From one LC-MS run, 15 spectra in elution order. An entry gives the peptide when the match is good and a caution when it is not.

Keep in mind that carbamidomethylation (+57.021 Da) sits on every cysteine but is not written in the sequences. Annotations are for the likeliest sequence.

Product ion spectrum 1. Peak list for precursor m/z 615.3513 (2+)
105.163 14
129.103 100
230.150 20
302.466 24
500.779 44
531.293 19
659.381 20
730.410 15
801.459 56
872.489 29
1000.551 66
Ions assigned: 531.293 = y(5), 659.381 = y(6), 730.410 = y(7), 801.459 = y(8), 872.489 = y(9), 1000.551 = y(11), 500.779 = y(11)^2, 230.150 = b(2)
Best candidate: TKGAAAAKPTSAR (prob. 0.99)
Matched intensity: 66%

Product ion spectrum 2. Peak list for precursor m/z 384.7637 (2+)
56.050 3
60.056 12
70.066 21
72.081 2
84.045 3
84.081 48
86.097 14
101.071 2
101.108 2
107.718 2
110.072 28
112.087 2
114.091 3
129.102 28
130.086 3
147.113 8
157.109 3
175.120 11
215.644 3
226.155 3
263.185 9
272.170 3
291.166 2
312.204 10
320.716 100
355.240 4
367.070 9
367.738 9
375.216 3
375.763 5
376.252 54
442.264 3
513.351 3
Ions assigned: no assignments
Best candidate: no reliable match

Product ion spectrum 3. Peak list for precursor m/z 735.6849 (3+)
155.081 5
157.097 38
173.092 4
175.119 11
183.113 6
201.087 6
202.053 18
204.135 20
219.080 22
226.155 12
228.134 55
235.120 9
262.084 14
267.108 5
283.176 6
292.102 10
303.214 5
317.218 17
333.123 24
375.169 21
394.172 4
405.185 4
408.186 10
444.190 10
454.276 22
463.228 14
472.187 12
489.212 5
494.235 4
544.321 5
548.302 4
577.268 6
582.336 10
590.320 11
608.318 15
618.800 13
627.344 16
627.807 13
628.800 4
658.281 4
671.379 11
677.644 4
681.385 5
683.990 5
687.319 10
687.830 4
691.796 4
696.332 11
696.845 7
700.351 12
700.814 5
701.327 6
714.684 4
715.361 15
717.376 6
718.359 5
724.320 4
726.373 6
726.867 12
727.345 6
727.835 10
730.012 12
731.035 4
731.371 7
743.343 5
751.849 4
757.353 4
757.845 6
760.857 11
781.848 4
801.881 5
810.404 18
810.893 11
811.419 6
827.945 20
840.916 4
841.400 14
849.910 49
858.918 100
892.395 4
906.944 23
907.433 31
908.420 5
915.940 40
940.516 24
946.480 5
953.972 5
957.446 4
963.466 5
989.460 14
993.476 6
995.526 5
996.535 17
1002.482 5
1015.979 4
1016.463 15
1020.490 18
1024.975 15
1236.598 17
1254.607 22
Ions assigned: no assignments
Best candidate: unidentified

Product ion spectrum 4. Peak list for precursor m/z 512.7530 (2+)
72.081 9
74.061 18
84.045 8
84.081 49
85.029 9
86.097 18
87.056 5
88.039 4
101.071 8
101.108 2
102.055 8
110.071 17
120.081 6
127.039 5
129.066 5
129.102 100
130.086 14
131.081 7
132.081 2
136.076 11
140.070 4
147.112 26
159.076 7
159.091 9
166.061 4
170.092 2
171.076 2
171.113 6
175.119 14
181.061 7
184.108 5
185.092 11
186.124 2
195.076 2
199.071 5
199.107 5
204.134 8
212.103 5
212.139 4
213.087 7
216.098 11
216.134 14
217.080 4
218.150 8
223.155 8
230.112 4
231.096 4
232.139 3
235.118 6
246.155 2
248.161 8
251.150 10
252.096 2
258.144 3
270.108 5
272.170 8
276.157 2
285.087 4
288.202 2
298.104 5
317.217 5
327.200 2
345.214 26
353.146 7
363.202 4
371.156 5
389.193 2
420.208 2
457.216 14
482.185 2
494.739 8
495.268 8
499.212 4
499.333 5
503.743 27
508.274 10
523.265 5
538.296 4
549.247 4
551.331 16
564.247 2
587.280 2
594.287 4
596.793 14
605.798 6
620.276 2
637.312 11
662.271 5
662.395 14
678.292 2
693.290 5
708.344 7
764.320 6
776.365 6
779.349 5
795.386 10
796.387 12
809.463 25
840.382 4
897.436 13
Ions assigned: 147.112 = y(1), 248.161 = y(2), 345.214 = y(3), 508.274 = y(4), 637.312 = y(5), 795.386 = y(7), 230.112 = b(2), 129.102 = y(1)-H2O, 130.086 = y(1)-NH3, 327.200 = y(3)-H2O, 389.193 = y(7)-H2O^2, 212.103 = b(2)-H2O, 213.087 = b(2)-NH3, 270.108 = b(3)-NH3, 371.156 = b(4)-NH3, 499.212 = b(5)-H2O, 662.271 = b(6)-H2O, 101.071 = a(1), 503.743 = precursor-H2O^2, 74.061 = imm(T), 84.045 = imm(E-H2O), 84.081 = imm(K-NH3), 101.108 = imm(K), 102.055 = imm(E), 136.076 = imm(Y)
Best candidate: QTGTEYPTK (prob. 0.90)
Matched intensity: 43%

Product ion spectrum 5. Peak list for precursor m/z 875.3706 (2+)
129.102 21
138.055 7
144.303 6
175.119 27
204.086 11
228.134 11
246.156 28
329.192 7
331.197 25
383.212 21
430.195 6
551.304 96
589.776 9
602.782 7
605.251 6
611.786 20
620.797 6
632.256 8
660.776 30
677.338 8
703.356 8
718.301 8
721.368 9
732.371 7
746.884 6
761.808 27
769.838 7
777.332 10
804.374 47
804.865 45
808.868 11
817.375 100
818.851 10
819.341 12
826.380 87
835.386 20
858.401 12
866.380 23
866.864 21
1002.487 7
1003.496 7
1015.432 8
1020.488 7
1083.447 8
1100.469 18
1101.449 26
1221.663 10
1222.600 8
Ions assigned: no assignments
Best candidate: unassigned

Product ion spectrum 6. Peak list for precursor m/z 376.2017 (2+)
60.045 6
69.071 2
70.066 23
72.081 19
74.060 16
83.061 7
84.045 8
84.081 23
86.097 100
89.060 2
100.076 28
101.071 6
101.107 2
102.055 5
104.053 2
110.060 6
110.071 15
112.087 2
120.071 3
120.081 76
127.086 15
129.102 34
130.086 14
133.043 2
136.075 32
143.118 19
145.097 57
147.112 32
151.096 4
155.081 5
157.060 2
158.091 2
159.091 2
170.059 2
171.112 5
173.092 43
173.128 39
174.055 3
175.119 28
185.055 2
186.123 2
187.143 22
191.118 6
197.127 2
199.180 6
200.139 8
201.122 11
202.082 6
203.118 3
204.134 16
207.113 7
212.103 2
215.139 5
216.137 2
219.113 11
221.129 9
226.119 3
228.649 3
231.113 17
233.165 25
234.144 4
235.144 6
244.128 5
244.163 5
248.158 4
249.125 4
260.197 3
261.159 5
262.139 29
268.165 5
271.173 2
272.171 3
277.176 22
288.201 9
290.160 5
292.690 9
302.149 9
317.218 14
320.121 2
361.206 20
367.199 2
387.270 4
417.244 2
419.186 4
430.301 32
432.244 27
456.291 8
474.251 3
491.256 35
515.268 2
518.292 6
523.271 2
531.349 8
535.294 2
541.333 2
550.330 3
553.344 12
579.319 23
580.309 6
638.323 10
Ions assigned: 147.112 = y(1), 262.139 = y(2), 361.206 = y(3), 432.244 = y(4), 579.319 = y(5), 290.160 = y(5)^2, 173.092 = b(2), 129.102 = y(1)-H2O, 130.086 = y(1)-NH3, 244.128 = y(2)-H2O, 155.081 = b(2)-H2O, 302.149 = b(3)-H2O, 145.097 = a(2), 367.199 = precursor-H2O^2, 72.081 = imm(V), 74.060 = imm(T), 84.081 = imm(K-NH3), 101.107 = imm(K), 120.081 = imm(F)
Best candidate: ATFAVDK (prob. 0.80); alternatively something else (prob. 0.20)

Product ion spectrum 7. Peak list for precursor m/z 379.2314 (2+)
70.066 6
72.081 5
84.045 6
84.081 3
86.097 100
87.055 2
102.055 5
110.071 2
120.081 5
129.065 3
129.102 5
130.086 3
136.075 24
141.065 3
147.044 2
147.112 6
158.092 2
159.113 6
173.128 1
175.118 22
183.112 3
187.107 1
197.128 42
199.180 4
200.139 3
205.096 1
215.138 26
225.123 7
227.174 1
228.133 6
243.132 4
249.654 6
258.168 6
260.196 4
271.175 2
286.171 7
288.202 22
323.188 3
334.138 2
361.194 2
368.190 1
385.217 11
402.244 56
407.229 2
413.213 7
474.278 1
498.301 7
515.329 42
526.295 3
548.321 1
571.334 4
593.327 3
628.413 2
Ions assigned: no assignments
Best candidate: no peptide assigned

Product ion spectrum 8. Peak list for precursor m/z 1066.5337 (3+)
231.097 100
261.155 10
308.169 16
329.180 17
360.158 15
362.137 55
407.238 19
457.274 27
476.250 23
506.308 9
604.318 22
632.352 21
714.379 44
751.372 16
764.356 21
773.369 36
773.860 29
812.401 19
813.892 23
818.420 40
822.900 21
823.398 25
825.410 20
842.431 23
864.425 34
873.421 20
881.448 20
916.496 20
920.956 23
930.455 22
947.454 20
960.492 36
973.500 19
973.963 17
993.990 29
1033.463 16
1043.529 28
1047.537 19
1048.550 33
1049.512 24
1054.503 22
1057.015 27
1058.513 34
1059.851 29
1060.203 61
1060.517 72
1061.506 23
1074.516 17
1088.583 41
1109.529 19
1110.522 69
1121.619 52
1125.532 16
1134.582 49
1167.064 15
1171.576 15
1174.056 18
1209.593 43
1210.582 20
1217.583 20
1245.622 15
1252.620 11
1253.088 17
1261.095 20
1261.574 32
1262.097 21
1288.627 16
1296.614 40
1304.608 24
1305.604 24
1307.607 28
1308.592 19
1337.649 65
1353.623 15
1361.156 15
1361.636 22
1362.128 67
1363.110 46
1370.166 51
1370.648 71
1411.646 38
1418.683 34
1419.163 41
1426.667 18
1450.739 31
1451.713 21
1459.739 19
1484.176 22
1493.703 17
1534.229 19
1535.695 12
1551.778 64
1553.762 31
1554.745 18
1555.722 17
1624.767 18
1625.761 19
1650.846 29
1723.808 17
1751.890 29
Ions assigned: no assignments
Best candidate: no reliable match

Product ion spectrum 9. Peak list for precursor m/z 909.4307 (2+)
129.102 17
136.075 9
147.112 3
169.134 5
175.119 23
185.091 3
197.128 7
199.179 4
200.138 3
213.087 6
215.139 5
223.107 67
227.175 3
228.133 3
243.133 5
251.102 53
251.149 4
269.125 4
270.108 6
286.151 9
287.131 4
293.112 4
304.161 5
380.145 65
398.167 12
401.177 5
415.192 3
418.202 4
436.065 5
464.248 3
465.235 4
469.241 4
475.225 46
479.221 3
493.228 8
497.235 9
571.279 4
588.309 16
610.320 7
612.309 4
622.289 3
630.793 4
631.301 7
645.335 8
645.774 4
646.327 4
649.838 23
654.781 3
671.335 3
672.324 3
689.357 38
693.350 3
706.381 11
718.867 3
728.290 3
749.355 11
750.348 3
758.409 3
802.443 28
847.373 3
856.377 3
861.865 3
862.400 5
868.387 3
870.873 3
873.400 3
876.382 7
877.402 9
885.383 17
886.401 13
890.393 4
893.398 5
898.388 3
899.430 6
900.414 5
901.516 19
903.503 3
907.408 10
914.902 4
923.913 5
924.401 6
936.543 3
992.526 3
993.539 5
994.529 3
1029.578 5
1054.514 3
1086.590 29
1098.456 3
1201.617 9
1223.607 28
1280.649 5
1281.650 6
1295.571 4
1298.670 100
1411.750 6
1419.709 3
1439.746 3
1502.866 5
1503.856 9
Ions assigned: no assignments
Best candidate: no confident match

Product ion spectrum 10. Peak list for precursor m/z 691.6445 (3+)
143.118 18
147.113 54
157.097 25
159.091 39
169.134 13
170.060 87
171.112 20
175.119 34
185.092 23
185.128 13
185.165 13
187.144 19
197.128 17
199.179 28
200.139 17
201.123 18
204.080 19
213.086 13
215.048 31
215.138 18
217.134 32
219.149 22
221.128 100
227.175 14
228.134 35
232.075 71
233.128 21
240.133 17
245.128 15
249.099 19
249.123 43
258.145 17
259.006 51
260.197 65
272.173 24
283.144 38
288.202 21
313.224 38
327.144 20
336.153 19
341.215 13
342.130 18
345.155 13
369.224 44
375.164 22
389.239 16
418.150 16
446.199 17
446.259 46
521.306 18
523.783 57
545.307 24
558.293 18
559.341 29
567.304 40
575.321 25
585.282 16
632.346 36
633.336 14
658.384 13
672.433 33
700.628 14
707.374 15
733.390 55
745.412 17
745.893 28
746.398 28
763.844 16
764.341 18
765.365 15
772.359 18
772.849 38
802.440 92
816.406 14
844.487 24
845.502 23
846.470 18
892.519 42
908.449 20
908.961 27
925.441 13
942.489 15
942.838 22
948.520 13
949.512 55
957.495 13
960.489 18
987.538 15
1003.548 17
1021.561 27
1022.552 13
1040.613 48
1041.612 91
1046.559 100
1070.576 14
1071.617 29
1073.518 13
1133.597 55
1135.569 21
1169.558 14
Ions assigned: no assignments
Best candidate: unknown

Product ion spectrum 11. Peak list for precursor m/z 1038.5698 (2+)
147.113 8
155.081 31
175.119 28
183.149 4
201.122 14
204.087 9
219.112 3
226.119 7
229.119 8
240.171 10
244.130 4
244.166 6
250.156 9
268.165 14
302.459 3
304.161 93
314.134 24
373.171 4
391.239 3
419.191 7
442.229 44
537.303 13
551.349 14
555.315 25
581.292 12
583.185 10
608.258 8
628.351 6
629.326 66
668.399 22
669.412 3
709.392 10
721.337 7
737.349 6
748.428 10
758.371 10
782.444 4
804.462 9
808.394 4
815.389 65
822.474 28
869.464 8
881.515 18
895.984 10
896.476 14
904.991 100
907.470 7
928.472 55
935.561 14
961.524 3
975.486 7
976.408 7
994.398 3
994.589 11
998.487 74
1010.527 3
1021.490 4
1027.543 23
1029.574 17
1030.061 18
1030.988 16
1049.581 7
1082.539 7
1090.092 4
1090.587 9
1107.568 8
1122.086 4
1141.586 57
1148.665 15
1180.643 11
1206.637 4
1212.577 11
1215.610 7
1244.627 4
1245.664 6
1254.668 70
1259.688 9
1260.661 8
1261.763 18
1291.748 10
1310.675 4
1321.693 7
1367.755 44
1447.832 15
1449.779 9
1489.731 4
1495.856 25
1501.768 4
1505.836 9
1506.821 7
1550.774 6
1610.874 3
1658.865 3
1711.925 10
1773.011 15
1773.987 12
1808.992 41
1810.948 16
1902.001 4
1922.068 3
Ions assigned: no assignments
Best candidate: none found

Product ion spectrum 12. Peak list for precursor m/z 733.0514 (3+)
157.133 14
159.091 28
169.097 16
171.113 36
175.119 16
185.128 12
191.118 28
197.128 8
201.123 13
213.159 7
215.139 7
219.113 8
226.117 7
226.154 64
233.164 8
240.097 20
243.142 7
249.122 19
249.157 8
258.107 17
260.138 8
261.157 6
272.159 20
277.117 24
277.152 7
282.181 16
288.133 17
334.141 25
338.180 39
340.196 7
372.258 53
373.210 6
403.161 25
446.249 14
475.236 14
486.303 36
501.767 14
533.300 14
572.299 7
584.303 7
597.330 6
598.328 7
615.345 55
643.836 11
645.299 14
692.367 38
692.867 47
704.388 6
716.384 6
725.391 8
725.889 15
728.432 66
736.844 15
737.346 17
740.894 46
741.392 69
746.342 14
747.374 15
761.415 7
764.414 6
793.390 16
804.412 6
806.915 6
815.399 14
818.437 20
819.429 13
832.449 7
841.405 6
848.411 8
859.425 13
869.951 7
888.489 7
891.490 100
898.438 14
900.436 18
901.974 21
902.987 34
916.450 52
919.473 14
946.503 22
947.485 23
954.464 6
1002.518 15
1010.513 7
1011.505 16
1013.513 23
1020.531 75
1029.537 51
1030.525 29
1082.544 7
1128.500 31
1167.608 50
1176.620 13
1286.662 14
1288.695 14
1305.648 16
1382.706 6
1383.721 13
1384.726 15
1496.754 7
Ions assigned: no assignments
Best candidate: unidentified
Part of the spectrum fits: GITWNKDTLFEYLENPKK, charge 3, m/z 732.72; its peaks: 171.113 = b(2), 272.159 = b(3), 372.258 = y(3), 486.303 = y(4), 615.345 = y(5), 728.432 = y(6), 815.399 = b(7), 891.490 = y(7), 916.450 = b(8), 1020.531 = y(8), 1029.537 = b(9), 1167.608 = y(9), 1305.648 = b(11), 1496.754 = y(12)

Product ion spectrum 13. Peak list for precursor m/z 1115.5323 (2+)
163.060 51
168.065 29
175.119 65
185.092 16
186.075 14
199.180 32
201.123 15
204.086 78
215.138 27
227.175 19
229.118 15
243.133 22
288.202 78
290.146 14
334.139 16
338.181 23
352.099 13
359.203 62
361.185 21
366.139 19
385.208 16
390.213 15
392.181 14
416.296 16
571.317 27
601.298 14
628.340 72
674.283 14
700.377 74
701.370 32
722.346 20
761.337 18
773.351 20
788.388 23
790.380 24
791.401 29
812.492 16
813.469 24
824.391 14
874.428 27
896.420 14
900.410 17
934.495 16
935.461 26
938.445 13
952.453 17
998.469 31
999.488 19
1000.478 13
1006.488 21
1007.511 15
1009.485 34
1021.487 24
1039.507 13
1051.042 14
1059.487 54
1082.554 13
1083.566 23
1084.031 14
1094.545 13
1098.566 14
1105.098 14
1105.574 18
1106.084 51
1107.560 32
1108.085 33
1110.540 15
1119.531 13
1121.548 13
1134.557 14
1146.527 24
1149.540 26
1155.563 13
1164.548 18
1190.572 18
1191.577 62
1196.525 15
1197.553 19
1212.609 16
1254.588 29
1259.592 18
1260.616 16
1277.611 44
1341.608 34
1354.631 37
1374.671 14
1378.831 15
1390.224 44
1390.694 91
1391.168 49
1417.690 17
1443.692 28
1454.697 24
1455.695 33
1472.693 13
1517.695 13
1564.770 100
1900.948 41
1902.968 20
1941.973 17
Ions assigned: no assignments
Best candidate: none found

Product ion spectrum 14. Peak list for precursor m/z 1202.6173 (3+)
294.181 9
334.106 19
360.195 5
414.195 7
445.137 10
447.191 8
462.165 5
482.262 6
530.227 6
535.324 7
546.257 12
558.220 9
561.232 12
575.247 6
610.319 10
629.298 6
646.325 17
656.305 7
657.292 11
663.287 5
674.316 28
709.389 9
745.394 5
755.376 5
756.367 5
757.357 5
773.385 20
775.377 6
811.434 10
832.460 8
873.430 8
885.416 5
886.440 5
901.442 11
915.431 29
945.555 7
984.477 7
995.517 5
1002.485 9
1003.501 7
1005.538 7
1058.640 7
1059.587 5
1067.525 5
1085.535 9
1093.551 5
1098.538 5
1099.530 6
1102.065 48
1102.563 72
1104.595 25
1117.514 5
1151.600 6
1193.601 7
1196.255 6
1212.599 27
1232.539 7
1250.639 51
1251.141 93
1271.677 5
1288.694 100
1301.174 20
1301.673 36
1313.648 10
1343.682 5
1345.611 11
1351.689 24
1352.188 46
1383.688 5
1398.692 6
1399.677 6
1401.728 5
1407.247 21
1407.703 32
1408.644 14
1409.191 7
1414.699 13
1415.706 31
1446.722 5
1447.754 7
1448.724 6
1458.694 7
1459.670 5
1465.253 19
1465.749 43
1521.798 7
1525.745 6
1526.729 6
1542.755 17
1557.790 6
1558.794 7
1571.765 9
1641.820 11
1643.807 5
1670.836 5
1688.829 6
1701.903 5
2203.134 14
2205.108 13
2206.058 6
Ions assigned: no assignments
Best candidate: no confident match

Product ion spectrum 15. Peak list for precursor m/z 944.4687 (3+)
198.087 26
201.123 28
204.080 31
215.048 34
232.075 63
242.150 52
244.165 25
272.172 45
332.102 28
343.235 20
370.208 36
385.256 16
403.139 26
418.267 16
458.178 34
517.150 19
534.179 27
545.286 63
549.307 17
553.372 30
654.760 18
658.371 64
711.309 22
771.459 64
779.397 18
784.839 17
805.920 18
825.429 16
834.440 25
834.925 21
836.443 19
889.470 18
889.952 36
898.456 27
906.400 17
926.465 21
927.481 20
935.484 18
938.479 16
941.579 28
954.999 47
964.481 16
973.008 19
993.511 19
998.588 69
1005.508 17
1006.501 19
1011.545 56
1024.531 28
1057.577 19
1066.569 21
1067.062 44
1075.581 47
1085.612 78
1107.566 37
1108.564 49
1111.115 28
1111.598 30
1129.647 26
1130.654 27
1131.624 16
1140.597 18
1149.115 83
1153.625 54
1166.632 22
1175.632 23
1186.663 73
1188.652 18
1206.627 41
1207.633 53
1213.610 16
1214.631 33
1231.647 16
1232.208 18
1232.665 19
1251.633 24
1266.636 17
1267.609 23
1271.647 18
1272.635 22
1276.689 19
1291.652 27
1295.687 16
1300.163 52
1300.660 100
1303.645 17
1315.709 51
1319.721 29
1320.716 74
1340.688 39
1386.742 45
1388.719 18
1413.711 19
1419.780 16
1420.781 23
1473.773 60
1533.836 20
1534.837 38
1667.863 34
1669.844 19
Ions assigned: no assignments
Best candidate: unassigned

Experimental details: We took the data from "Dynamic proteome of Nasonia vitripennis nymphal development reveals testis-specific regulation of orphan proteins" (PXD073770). Sample origin: Nasonia vitripennis. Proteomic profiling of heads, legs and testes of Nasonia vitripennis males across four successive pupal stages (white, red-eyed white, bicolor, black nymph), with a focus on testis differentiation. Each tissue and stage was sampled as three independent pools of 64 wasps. The digest was prepared with trypsin. Spectrometer: Q Exactive HF.